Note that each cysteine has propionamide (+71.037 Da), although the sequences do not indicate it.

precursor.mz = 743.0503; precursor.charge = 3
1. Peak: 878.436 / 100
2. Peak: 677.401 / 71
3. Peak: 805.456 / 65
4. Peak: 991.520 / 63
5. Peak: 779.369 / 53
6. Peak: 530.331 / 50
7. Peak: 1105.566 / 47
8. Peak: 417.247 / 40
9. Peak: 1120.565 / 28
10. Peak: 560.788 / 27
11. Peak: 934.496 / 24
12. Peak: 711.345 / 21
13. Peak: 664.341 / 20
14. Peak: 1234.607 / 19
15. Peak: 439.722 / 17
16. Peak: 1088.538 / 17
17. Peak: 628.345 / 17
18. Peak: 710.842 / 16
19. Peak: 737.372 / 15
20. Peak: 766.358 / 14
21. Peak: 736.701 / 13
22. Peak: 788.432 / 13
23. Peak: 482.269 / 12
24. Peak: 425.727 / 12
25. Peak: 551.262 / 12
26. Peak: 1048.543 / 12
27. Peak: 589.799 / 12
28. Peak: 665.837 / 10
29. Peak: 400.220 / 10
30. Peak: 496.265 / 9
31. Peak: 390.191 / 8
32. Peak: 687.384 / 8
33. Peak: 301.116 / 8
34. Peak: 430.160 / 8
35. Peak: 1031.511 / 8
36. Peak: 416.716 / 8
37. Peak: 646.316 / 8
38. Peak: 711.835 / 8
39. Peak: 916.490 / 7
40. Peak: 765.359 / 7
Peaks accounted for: {"878.436": "y9", "439.722": "y9²⁺", "991.520": "y10", "496.265": "y10²⁺", "1105.566": "y11", "1234.607": "y12", "779.369": "b6", "390.191": "b6²⁺", "1088.538": "y11-NH3", "665.837": "y13-NH3²⁺", "551.262": "int(WNHI)"}
Best candidate: IDWNHITLENISSGSSLNVK, probability 60%

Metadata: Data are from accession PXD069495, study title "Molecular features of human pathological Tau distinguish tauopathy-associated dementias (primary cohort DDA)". Sample organism: Homo sapiens. Recorded for this sample: material: cerebral cortex; clinical group: Alzheimer disease; extract: sarkosyl-insoluble fraction. Proteins were proteolysed with trypsin. Acquisition was done on timsTOF Pro.